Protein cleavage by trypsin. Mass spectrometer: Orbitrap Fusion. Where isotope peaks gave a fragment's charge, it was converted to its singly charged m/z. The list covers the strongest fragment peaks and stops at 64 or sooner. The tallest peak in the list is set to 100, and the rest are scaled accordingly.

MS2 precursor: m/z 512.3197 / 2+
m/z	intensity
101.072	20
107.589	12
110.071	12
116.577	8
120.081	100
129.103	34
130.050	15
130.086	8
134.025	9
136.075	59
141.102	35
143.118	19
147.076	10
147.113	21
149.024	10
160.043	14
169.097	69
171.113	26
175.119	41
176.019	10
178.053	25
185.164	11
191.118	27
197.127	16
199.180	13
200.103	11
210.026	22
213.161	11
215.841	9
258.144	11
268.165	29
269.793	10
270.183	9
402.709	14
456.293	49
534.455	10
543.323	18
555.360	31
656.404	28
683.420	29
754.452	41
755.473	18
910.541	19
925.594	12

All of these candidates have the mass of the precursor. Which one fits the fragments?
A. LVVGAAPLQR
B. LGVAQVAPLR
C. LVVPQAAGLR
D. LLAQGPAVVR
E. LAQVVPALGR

Answer: B

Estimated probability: 99%
Identified fragments:
456.293: y4
175.119: y1
754.452: y7
555.360: y5
268.165: internal VAP
683.420: y6
171.113: b2
101.072: Imm-Q
143.118: a2
910.541: y9
270.183: b3